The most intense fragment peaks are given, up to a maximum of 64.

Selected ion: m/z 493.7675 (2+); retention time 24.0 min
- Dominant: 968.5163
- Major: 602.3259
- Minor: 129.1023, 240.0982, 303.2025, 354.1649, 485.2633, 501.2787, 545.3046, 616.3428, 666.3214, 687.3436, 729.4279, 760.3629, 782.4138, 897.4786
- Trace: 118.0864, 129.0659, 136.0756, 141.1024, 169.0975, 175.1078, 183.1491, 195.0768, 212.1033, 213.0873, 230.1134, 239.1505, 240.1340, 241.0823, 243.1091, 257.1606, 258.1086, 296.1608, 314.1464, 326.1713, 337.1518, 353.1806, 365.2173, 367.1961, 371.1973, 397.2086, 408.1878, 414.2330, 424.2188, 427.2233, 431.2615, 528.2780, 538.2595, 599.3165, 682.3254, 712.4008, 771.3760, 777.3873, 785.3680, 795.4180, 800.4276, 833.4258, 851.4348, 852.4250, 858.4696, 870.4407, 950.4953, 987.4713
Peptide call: QEIANQKGV - 99%
Molecular formula: C41H71N13O15
Precursor mass error: +1.2 ppm
Explained intensity: 36%
Bonds covered: 8 of 8
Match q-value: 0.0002
Organism: Homo sapiens
Ion assignments: 118.0864 -> y1; 175.1078 -> y2; 230.1134 -> a2; 240.0982 -> b2-H2O; 241.0823 -> b2-NH3; 258.1086 -> b2; 303.2025 -> y3; 314.1464 -> int. ANQ; 353.1806 -> b3-H2O; 354.1649 -> b3-NH3; 365.2173 -> y7^2; 371.1973 -> b3; 414.2330 -> y4-NH3; 424.2188 -> b4-H2O; 431.2615 -> y4; 528.2780 -> y5-NH3; 538.2595 -> b5-H2O; 545.3046 -> y5; 599.3165 -> y6-NH3; 616.3428 -> y6; 666.3214 -> b6-H2O; 712.4008 -> y7-NH3; 729.4279 -> y7; 851.4348 -> b8-H2O; 852.4250 -> b8-NH3; 858.4696 -> y8

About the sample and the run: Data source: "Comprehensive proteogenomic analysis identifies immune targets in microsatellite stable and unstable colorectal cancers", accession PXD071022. Sample species: Homo sapiens. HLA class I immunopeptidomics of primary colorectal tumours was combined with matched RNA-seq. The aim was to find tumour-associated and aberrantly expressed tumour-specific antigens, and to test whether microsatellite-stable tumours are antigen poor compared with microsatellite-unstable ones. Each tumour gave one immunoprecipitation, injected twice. Recorded for this sample: material: primary tumor tissue (large intestine); clinical group: mucinous adenocarcinoma; extract: HLA class I peptides (W6/32 immunoprecipitation). Undigested sample; no protease applied. Measurements were performed with Orbitrap Ascend as the instrument.